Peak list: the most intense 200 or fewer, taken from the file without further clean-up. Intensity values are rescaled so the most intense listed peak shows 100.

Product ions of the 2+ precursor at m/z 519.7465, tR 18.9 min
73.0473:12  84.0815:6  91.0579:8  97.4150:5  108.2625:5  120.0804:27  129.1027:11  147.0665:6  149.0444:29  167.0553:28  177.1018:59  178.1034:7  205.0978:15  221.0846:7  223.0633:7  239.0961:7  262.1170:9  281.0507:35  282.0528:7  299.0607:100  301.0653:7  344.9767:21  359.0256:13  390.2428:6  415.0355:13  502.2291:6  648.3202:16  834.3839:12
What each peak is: 84.08 [imm K-NH3]; 120.08 [imm F]; 129.10 [y1-H2O]; 177.10 [a2]; 178.10 [a2 isotope]; 205.10 [b2]; 262.12 [b3]; 390.24 [y3]; 648.32 [y5]; 834.38 [y7]
Proposed sequence: GFGEEESRK
Match probability: 0.99
Other contenders: none in contention
Mods: none; Source protein: Serine hydroxymethyltransferase (glyA, Q04KR0); Measured neutral mass: 1037.478 Da; Stretches of unproven order: G1-F2, S7-K9

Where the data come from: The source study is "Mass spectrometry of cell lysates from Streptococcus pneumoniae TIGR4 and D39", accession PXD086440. Species listed for the study: Streptococcus pneumoniae TIGR4 and Streptococcus pneumoniae D39. Experimental condition: strain: D39; genotype: wild type; material: cell lysate; extract: size-exclusion fractions 4-5, >10 kDa, SDS-PAGE band. The protein sample was treated with trypsin for digestion. Acquired on Q Exactive HF.